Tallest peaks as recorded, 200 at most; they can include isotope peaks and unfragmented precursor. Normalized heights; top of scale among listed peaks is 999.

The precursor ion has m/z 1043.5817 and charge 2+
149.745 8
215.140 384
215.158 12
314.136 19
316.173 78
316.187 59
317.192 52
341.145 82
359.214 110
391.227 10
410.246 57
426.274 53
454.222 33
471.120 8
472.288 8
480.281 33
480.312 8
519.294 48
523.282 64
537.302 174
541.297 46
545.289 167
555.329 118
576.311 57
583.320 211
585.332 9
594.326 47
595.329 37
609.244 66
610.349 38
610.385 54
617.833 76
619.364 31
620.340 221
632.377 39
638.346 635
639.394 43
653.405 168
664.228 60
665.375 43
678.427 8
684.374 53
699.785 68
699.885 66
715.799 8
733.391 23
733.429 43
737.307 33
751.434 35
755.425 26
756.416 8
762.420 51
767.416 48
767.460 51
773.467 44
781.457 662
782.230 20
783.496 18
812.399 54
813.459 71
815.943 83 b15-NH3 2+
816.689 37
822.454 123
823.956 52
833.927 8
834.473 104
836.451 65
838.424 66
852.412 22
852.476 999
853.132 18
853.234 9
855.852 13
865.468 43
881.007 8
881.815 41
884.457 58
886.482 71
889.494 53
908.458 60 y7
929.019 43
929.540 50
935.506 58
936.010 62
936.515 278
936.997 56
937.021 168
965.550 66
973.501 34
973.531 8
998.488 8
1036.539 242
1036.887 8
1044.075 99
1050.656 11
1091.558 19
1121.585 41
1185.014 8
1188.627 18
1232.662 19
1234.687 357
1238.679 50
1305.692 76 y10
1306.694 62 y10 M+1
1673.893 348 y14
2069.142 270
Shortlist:
- ELGLSAPILRQLENLEYK (60%)

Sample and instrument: Organism(s): Akkermansia muciniphila ATCC BAA-835. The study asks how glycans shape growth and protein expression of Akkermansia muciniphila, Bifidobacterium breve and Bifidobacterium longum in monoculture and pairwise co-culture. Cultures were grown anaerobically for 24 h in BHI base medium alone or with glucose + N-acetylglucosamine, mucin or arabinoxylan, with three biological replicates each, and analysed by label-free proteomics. Recorded for this sample: strain: ATCC BAA-835; treatment: monoculture; medium: BHI base medium; material: cell pellet; time: 24 h. The digest was prepared with trypsin. Which instrument? timsTOF Pro.